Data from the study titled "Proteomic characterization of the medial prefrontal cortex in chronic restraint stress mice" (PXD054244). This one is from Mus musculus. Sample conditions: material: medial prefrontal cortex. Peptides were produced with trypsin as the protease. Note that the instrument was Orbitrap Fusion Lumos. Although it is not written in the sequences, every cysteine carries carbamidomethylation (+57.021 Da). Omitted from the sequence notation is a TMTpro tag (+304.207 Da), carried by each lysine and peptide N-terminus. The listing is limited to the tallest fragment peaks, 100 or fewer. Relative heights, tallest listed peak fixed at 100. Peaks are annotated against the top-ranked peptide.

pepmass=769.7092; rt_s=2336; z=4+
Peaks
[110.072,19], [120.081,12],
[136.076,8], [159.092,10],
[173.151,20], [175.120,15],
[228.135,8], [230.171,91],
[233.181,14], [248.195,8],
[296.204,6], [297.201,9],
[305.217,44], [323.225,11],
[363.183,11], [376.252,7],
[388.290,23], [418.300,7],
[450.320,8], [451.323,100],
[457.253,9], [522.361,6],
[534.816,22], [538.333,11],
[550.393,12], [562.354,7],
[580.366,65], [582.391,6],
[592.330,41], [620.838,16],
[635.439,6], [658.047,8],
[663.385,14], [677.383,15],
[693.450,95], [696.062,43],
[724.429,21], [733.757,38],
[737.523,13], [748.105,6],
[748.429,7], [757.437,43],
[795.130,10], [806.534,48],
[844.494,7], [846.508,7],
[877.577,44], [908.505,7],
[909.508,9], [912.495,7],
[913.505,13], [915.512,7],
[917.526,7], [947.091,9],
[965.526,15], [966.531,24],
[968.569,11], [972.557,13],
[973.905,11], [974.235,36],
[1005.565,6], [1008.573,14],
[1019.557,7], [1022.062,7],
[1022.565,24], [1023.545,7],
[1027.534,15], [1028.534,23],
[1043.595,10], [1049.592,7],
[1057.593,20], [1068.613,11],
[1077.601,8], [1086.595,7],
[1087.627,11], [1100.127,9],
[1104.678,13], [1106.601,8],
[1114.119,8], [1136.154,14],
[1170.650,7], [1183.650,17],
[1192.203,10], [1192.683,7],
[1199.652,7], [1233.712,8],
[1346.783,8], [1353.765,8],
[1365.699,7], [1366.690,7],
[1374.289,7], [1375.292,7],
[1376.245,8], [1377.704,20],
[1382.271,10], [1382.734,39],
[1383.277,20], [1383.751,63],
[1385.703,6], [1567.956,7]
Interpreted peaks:
y1	451.32
y3	693.45
y2	580.37
y4	806.53
intact tag	305.22
y5	877.58
b11^3+	696.06
b13^3+	757.44
b5^2+	592.33
b12^3+	733.76
b4^2+	534.82
b5	1183.65
b6^2+	620.84
b7^2+	677.38
b1	737.52
b11^2+	1043.60
b14^3+	795.13
b14^2+	1192.20
b12^2+	1100.13
y12^2+	947.09
int(NL)	228.14
b7	1353.77
b10^3+	658.05
y2-H2O	562.35
Sequences that fit:
#1 KSEDDGIGKENLAILEK - 0.99
PTMs: only the fixed ones; Calculated mass: 3074.7970 Da; Matched intensity: 42%; Bond coverage: 12 of 16; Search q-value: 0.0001; Species: Mus musculus; Precursor neutral mass: 3074.808 Da